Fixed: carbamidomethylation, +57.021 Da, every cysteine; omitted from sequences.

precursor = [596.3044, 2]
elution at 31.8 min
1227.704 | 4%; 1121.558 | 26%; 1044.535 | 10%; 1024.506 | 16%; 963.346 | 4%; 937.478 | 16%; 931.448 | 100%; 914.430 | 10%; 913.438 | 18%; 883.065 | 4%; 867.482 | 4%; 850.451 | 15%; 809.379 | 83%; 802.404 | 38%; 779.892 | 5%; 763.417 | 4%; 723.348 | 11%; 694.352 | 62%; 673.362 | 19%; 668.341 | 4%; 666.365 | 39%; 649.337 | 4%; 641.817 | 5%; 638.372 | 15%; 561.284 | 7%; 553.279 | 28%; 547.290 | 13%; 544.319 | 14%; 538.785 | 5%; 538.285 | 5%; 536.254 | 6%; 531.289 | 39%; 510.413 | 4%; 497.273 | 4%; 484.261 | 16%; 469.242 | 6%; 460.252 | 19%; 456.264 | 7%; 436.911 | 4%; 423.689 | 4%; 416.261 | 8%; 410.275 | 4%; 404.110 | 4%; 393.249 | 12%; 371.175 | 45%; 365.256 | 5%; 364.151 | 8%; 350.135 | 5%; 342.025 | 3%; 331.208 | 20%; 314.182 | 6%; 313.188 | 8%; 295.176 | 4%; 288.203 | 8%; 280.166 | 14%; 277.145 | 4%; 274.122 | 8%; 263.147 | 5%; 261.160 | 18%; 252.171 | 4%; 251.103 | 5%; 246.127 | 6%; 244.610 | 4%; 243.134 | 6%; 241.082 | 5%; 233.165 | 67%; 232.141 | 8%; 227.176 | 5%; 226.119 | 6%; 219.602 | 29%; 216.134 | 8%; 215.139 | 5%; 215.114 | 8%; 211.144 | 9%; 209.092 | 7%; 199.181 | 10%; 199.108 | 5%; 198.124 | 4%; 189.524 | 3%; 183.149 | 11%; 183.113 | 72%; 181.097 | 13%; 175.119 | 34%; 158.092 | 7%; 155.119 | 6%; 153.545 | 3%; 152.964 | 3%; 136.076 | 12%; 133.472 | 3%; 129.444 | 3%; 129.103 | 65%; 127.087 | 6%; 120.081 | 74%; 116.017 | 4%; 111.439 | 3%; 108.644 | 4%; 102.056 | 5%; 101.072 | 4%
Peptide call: FLEEEQQLR (99%)
Mods: none
Elemental formula: C52H82N14O18
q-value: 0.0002
Residues the ladder does not order: none
Labelled peaks:
mz,ion
175.119,y1
288.203,y2
416.261,y3
544.319,y4
673.362,y5
802.404,y6
931.448,y7
1044.535,y8
261.160,b2
158.092,y1-NH3
913.438,y7-H2O
233.165,a2
101.072,imm Q
102.056,imm E
120.081,imm F

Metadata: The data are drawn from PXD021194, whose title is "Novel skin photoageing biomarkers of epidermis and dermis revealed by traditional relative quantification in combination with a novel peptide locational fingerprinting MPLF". The sample under study is from Homo sapiens. Cleaved with trypsin. Spectra were acquired on Q Exactive.